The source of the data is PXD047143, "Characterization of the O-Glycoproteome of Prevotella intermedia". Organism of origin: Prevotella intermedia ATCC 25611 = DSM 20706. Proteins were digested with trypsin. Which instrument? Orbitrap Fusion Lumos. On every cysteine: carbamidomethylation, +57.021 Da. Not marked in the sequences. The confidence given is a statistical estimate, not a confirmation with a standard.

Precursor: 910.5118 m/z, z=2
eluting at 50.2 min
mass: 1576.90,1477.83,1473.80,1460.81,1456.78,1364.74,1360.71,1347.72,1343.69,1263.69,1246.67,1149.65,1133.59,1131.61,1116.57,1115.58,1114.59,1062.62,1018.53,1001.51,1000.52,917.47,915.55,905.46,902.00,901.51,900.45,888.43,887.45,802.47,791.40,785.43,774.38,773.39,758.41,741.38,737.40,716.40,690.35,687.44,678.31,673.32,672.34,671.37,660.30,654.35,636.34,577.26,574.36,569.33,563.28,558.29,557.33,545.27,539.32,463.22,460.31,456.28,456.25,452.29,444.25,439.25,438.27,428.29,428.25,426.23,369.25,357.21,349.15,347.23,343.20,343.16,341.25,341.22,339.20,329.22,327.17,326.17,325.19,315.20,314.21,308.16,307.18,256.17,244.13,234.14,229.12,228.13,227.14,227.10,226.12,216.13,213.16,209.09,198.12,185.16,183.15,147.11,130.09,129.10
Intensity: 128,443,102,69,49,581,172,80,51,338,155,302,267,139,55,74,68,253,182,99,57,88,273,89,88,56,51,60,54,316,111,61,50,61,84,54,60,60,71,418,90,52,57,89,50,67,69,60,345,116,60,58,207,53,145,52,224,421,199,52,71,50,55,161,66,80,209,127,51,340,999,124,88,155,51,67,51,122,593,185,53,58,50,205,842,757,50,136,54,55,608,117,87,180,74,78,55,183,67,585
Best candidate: DKVLTNSFLDLNLISK
Reliability: 0.99
Calculated mass: 1819.0091 Da; Bond coverage: 14 of 15; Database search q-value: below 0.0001; Measured neutral mass: 1819.009 Da; Residues the ladder does not order: D1-K2
Peak assignments:
b3	343.20
b2	244.13
y2	234.14
b2-H2O	226.12
b3-H2O	325.19
y1-H2O	129.10
y12	1364.74
y13	1477.83
b4	456.28
y6	687.44
y5	574.36
y3	347.23
y11	1263.69
y7	802.47
y10	1149.65
y8	915.55
b10	1133.59
y9	1062.62
y4	460.31
b5	557.33
int. LDLN	456.25
a3	315.20
y1	147.11
b12	1360.71
a4	428.29
b11	1246.67
int. LNL	341.22
b5-H2O	539.32
int. LN	228.13
y14	1576.90
int. DLN	343.16
b3-NH3	326.17
a2	216.13
b13	1473.80
b6	671.37
parent-NH3^2	902.00
int. KVL	341.25
int. VL	213.16
b7	758.41
y12-NH3	1347.72
int. VL-CO	185.16
b10-H2O	1115.58
y13-NH3	1460.81
y3-H2O	329.22
y1-NH3	130.09
b6-NH3	654.35
int. VLTN	428.25
b13^2	737.40
b10-H2O^2	558.29
b12-NH3^2	672.34
parent-H2O^2	901.51
b4-H2O	438.27
b10-NH3	1116.57
b2-NH3	227.10
b7-NH3	741.38
int. VLT	314.21
int. SFLD	463.22
int. NSF	349.15
b12-NH3	1343.69
b4-NH3	439.25
int. LD	229.12
b13-NH3	1456.78